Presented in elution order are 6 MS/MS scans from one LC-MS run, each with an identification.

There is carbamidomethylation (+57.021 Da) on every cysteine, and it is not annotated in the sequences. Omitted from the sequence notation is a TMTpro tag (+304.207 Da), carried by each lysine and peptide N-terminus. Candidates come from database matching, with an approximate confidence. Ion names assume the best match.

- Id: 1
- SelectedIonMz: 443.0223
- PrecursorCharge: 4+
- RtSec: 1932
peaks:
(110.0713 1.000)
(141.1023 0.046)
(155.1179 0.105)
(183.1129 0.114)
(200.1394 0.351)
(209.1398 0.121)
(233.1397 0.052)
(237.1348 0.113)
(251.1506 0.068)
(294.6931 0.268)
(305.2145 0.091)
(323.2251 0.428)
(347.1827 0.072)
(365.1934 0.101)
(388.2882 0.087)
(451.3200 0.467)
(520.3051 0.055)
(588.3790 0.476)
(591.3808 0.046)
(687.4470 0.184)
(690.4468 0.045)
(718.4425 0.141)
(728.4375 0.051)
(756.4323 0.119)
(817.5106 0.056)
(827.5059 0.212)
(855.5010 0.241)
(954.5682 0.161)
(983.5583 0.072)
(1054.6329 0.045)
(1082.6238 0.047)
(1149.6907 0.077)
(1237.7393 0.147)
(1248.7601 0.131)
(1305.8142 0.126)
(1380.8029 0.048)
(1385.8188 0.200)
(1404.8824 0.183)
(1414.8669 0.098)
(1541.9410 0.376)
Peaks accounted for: 451.3200: y1 +K, 588.3790: y2 +H, 294.6931: y2²⁺, 687.4470: y3 +V, 1237.7393: y8, 855.5010: b5, 983.5583: b6 +Q, 1082.6238: b7 +V, 827.5059: a5, 1054.6329: a7, 209.1398: HV-CO internal, 237.1348: HV internal, 251.1506: LH internal, 110.0713: H immonium, 305.2145: tag ion
Proposed peptide: NLHVSQVVHK - 0.98
Bonds covered: 6 of 9
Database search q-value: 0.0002
Stretches of unproven order: N1-L2, H3-S5

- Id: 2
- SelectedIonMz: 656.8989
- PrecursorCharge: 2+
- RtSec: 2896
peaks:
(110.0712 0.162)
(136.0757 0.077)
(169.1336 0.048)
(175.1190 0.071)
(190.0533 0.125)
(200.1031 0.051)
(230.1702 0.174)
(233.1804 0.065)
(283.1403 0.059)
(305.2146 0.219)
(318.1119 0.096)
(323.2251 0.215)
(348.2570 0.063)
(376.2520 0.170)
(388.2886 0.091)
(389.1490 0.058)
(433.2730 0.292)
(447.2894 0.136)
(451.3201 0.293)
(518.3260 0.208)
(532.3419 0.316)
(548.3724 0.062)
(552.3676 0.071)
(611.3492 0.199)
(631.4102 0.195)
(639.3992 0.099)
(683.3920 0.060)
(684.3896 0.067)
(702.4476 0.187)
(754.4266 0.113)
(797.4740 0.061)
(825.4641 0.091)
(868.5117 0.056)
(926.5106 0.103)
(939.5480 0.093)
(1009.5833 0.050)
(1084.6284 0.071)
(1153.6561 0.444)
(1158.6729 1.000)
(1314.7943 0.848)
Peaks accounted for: 451.3201: y1 +K, 611.3492: y2 +C, 376.2520: b1 +A, 447.2894: b2 +A, 518.3260: b3 +A, 631.4102: b4 +L, 702.4476: b5 +A, 348.2570: a1, 305.2146: tag ion
Proposed peptide: AAALACK - 0.99
Bonds covered: 6 of 6
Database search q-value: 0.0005
Stretches of unproven order: none

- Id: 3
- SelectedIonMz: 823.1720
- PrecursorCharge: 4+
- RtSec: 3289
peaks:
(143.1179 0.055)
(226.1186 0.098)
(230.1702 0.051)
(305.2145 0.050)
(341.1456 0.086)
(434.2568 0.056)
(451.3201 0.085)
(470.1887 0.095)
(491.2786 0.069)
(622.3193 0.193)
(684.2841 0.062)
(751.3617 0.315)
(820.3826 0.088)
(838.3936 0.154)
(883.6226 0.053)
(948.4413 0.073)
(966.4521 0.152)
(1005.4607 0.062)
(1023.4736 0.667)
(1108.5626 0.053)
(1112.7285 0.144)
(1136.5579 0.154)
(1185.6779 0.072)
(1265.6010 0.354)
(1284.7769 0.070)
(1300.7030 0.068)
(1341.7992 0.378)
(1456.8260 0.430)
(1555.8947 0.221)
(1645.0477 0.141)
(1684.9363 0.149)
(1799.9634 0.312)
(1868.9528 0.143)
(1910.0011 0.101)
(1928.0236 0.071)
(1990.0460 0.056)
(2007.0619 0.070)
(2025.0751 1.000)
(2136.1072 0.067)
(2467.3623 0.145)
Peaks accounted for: 451.3201: y1 +K, 883.6226: y2 +K, 1112.7285: y4 +TQ, 1284.7769: y6 +GD, 1341.7992: y7 +G, 1456.8260: y8 +D, 1555.8947: y9 +V, 1684.9363: y10 +E, 1799.9634: y11 +D, 1928.0236: y12 +Q, 2025.0751: y13 +P, 434.2568: b1 +E, 491.2786: b2 +G, 622.3193: b3 +M, 751.3617: b4 +E, 838.3936: b5 +S, 966.4521: b6 +Q, 1023.4736: b7 +G, 1136.5579: b8 +L, 1265.6010: b9 +E, 1910.0011: y12-H2O, 2007.0619: y13-H2O, 2136.1072: y14-H2O, 820.3826: b5-H2O, 948.4413: b6-H2O, 1005.4607: b7-H2O, 1108.5626: a8, 226.1186: PQ internal, 341.1456: PQD internal, 470.1887: EPQD internal, 684.2841: PQDEVD internal, 305.2145: tag ion
Proposed peptide: EGMESQGLEPQDEVDGGDTQKK - 0.99
Bonds covered: 19 of 21
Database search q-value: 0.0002
Stretches of unproven order: G17-D18, T19-Q20

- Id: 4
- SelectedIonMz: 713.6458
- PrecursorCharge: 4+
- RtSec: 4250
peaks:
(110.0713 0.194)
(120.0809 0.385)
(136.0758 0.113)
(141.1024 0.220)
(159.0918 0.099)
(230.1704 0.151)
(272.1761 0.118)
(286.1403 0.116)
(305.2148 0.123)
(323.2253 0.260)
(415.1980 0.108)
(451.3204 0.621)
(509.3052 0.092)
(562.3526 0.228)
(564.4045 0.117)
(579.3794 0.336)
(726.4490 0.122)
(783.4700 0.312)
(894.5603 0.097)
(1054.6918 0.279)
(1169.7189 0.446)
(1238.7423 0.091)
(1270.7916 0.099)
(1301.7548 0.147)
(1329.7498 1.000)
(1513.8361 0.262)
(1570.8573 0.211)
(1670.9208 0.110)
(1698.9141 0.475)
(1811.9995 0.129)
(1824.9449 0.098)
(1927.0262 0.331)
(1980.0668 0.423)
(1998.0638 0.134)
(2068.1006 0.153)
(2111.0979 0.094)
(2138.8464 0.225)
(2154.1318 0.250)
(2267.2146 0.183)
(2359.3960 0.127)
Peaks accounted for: 451.3204: y1 +K, 579.3794: y2 +Q, 726.4490: y3 +F, 783.4700: y4 +G, 509.3052: b2 +GF, 1054.6918: b4 +IK, 1169.7189: b5 +D, 1329.7498: b6 +C, 1513.8361: b8 +PS, 1570.8573: b9 +G, 1698.9141: b10 +Q, 1811.9995: b11 +L, 1927.0262: b12 +D, 1998.0638: b13 +A, 562.3526: y2-NH3, 1980.0668: b13-H2O, 1301.7548: a6, 1670.9208: a10, 120.0809: F immonium, 305.2148: tag ion
Proposed peptide: GFIKDCPSGQLDAAGFQK - 0.99
Bonds covered: 14 of 17
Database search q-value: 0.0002
Stretches of unproven order: G1-F2, I3-K4, P7-S8

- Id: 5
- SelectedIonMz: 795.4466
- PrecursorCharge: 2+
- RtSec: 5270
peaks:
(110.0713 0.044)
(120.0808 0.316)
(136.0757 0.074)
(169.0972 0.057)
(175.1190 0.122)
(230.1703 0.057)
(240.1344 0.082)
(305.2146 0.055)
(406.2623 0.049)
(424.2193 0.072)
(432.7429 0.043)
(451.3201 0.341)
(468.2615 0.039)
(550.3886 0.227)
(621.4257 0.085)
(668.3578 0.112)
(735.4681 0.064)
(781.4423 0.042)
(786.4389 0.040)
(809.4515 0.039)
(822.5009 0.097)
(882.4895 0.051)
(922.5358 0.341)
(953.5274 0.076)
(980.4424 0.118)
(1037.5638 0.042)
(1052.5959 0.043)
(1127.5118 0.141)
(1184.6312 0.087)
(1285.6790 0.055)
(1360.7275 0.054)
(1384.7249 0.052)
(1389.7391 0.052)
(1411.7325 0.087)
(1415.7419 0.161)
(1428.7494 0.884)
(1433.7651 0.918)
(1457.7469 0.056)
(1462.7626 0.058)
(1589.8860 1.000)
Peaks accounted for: 175.1190: y1 +R, 809.4515: y7, 922.5358: y8 +L, 1037.5638: y9 +D, 1184.6312: y10 +F, 406.2623: b1 +T, 668.3578: b3 +FD, 781.4423: b4 +L, 882.4895: b5 +T, 953.5274: b6 +A, 1052.5959: b7 +V, 786.4389: parent-H2O²⁺, 1589.8860: parent, 120.0808: F immonium, 136.0757: Y immonium, 305.2146: tag ion
Proposed peptide: TFDLTAVSYLR - 0.99
Bonds covered: 8 of 10
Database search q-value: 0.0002
Stretches of unproven order: S8-L10

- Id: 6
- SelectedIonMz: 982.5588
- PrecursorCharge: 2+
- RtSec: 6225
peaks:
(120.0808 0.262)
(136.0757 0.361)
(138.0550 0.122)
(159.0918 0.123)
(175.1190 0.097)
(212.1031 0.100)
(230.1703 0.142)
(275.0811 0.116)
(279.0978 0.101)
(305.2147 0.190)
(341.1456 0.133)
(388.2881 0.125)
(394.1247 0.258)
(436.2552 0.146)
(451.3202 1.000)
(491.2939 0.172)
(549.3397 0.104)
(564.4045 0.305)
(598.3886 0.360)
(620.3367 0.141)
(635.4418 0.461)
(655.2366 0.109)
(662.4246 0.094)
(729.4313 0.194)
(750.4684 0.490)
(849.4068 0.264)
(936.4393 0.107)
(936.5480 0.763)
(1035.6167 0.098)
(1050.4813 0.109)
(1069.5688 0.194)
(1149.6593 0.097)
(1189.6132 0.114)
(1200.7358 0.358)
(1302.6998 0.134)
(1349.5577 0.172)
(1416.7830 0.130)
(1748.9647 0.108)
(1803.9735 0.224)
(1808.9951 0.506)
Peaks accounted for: 175.1190: y1 +R, 1189.6132: y10, 1302.6998: y11 +L, 436.2552: b1 +M, 549.3397: b2 +I, 662.4246: b3 +I, 120.0808: F immonium, 159.0918: W immonium, 305.2147: tag ion
Proposed peptide: MIILGFSNPINWVR - 0.90
Bonds covered: 5 of 13
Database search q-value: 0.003
Stretches of unproven order: G5-V13

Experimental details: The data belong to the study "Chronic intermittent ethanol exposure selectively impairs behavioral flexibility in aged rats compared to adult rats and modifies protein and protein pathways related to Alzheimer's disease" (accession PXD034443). The sample was prepared from Rattus norvegicus. Sample conditions: material: hippocampus; time: young adult (8 weeks old at start); tmt mix: ethanol gavage and water gavage rats; fraction: 12. Enzyme used for proteolysis: trypsin. What were the spectra measured on? Q Exactive HF.